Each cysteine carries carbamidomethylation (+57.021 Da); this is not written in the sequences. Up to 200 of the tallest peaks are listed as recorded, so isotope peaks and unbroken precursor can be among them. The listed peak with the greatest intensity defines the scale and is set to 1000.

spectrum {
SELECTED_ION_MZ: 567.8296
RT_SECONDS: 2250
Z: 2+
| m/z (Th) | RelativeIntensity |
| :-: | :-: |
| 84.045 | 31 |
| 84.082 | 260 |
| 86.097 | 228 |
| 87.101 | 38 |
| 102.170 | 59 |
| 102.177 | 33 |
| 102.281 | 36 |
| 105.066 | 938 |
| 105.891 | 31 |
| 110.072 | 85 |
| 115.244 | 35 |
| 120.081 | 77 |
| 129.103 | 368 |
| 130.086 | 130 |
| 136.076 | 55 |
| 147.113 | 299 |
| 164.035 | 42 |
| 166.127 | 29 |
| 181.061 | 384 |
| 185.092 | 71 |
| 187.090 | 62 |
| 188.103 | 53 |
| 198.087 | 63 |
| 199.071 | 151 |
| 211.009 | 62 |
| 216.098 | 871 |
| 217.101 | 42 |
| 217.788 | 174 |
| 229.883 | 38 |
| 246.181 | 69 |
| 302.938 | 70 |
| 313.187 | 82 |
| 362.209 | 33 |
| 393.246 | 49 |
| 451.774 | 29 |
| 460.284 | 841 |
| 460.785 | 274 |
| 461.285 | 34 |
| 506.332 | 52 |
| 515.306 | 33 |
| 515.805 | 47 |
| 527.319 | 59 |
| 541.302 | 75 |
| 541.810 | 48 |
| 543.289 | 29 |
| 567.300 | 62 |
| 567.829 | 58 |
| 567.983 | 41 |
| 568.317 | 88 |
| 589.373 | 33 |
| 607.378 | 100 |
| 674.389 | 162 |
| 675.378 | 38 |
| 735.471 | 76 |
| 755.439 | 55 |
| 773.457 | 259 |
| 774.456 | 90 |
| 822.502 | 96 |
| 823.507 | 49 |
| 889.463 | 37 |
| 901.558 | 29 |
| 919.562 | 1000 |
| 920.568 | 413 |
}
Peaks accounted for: 147.113 is y(1), 246.181 is y(2), 393.246 is y(3), 506.332 is y(4), 607.378 is y(5), 735.471 is y(6), 822.502 is y(7), 919.562 is y(8), 460.284 is y(8) 2+, 216.098 is b(2), 889.463 is b(8), 129.103 is y(1)-H2O, 130.086 is y(1)-NH3, 589.373 is y(5)-H2O, 901.558 is y(8)-H2O, 451.774 is y(8)-NH3 2+, 515.306 is y(9)-H2O 2+, 515.805 is y(9)-NH3 2+, 198.087 is b(2)-H2O, 199.071 is b(2)-NH3, 188.103 is a(2), 567.829 is p 2+, 185.092 is int. PS, 313.187 is int. PSK, 362.209 is int. TLF, 527.319 is int. PSKTL, 674.389 is int. PSKTLF, 84.045 is Q-NH3 immonium, 84.082 is K-NH3 immonium, 86.097 is L/I immonium, 120.081 is F immonium, 87.101 is L/I immonium isotope, 217.101 is b(2) isotope, 460.785 is y(8) 2+ isotope, 461.285 is y(8) 2+ 2nd isotope, 823.507 is y(7) isotope, 920.568 is y(8) isotope
What it could be:
- SQPSKTLFVK [0.99]
Precursor mass error: +0.2 ppm; Intensity explained: 68%; Bond coverage: 8 of 9; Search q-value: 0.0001; Protein match: Nucleolin (NCL, P19338); Residues: 568-577; Protein's organism: Homo sapiens

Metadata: Organism: Homo sapiens. Digest: trypsin. Run on Q Exactive HF, fragmented with HCD.